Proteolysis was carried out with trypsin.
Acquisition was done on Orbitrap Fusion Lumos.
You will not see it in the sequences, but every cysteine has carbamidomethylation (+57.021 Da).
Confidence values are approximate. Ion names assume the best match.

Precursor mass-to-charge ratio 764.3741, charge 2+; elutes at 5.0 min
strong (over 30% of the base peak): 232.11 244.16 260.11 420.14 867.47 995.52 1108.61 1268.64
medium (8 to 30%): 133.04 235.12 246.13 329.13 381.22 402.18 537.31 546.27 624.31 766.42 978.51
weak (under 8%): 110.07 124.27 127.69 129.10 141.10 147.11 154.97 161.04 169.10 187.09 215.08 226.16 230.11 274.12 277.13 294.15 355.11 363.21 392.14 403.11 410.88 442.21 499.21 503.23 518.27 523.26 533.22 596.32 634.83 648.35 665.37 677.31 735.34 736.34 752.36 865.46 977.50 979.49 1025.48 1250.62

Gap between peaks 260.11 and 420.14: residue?
The gap equals 160.03 and corresponds to cysteine (C) with carbamidomethylation, which has a residue mass of 160.03.

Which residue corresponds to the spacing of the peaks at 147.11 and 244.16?
A difference of 97.05 is observed; it matches proline (P), residue mass 97.05.

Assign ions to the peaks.
y_1 +K 147.11
y_2 +P 244.16
y_3 +H 381.22
y_5 +GV 537.31
y_6 +Q 665.37
y_7 +T 766.42
y_8 +T 867.47
y_9 +Q 995.52
y_10 +L 1108.61
y_11 +C 1268.64
y_11^2 634.83
b_2 +CV 260.11
b_3 +C 420.14
b_4 +L 533.22
y_1-H2O 129.10
y_2-H2O 226.16
y_3-H2O 363.21
y_6-NH3 648.35
y_9-NH3 978.51
y_11-H2O 1250.62
a_1 133.04
a_2 232.11
a_3 392.14
int. QT 230.11
int. HP 235.12
int. CL-CO 246.13
int. CL 274.12
int. GVH 294.15
int. CLQ 402.18
int. CLQT 503.23
Imm-H 110.07

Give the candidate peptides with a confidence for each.
#1 CVCLQTTQGVHPK (99%)

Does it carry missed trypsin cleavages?
No site was missed.

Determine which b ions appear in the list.
b2, b3 and b4.

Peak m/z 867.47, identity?
m/z 867.47: y_8, the last 8 residues (TTQGVHPK), charge 1+.

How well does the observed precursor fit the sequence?
Calculation gives m/z 764.3740, hence an error of +0.2 ppm.